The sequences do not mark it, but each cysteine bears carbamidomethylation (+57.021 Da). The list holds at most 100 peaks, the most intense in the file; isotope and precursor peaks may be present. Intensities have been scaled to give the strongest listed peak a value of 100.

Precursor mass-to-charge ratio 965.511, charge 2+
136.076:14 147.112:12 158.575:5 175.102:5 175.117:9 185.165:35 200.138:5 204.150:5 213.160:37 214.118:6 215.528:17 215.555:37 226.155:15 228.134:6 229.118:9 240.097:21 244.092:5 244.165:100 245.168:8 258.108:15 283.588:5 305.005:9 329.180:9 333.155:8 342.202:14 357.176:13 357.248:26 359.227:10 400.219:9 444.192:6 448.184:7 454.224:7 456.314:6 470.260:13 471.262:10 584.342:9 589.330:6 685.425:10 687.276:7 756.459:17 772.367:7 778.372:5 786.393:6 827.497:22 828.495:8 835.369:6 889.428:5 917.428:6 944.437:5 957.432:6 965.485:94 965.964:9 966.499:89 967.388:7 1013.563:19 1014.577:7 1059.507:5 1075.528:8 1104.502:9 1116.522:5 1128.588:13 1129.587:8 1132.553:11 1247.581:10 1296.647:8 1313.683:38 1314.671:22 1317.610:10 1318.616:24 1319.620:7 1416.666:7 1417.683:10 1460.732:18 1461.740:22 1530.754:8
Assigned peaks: 147.11 is y1 +K | 244.17 is y2 +P | 357.25 is y3 +I | 456.31 is y4 +V | 685.43 is y6 +TQ | 756.46 is y7 +A | 827.50 is y8 +A | 1013.56 is y9 +W | 1128.59 is y10 +D | 1313.68 is y12 +GQ | 1460.73 is y13 +F | 213.16 is b2 +LV | 342.20 is b3 +E | 470.26 is b4 +Q | 917.43 is b8 | 226.16 is y2-H2O | 1296.65 is y12-NH3 | 786.39 is y14-NH3^2+ | 185.17 is a2 | 200.14 is QV-CO internal | 228.13 is QV internal | 229.12 is VE internal | 240.10 is EQ-H2O internal | 244.09 is QD internal | 258.11 is EQ internal | 329.18 is TQV internal | 333.16 is QFG internal | 357.18 is VEQ internal | 400.22 is ATQV internal | 448.18 is FGQD internal | 245.17 is y2 M+1 | 828.50 is y8 M+1 | 1129.59 is y10 M+1 | 1461.74 is y13 M+1
Hits:
* LVEQFGQDWAATQVIPK (confident, 99%)
PTMs: none; Elemental formula: C89H136N22O26

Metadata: Digested with trypsin. Acquisition details: instrument Q Exactive HF-X, fragmentation HCD.